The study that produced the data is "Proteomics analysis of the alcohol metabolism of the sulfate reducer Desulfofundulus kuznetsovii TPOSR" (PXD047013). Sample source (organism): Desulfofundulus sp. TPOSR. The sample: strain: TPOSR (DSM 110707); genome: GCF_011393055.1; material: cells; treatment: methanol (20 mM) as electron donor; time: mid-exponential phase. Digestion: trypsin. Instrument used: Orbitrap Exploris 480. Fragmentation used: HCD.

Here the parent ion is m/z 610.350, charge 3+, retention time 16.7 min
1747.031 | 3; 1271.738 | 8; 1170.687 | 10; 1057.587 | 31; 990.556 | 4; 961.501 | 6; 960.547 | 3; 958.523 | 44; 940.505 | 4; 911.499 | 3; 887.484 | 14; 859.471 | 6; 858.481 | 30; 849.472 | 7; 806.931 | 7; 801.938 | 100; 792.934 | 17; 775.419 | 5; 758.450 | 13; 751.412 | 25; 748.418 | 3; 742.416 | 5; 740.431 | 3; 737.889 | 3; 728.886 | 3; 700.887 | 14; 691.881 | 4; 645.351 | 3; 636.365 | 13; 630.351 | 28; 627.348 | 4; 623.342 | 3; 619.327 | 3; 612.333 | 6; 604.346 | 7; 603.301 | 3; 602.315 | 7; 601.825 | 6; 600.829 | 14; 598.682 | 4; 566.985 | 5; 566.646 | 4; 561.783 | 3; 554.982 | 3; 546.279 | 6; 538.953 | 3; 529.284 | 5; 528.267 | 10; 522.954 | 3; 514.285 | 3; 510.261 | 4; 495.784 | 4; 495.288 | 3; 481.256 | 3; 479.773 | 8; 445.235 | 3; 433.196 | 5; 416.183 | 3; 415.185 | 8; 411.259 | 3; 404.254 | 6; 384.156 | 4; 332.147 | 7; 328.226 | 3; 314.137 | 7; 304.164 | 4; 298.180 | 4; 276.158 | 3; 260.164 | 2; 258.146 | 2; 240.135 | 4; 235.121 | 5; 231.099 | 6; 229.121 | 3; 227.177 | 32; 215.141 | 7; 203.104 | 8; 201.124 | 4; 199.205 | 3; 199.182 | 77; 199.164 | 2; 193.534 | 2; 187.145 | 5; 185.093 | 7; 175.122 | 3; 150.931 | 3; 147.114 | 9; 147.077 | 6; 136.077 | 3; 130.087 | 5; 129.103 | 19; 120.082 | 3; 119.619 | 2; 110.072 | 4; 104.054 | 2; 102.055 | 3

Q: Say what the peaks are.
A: y1 +K at 147.11, y2 +E at 276.16, y3 +K at 404.25, y5 +PE at 630.35, y6 +K at 758.45, y7 +E at 887.48, y8 +A at 958.52, y8++ at 479.77, y9 +V at 1057.59, y10 +L at 1170.69, y11 +T at 1271.74, y11++ at 636.37, y12++ +E at 700.89, y13++ +T at 751.41, y14++ +T at 801.94, y15++ +L at 858.48, b2 +IL at 227.18, b3 +T at 328.23, y1-H2O at 129.10, y1-NH3 at 130.09, y2-H2O at 258.15, y5-H2O at 612.33, y6-H2O at 740.43, y8-H2O at 940.51, y11-H2O++ at 627.35, y12-H2O++ at 691.88, y13-H2O++ at 742.42, y14-H2O++ at 792.93, y15-H2O++ at 849.47, b4-H2O at 411.26, a2 at 199.18, p-H2O+++ at 604.35, TT-H2O internal at 185.09, LT-CO internal at 187.15, TT internal at 203.10, LT internal at 215.14, TE internal at 231.10, TTE-H2O internal at 314.14, TTE internal at 332.15, TTET internal at 433.20, LTTE internal at 445.24, Imm-E at 102.06

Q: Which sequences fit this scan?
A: ILTTETLVAEKPEKEK
Assignment confidence: almost certain, 99%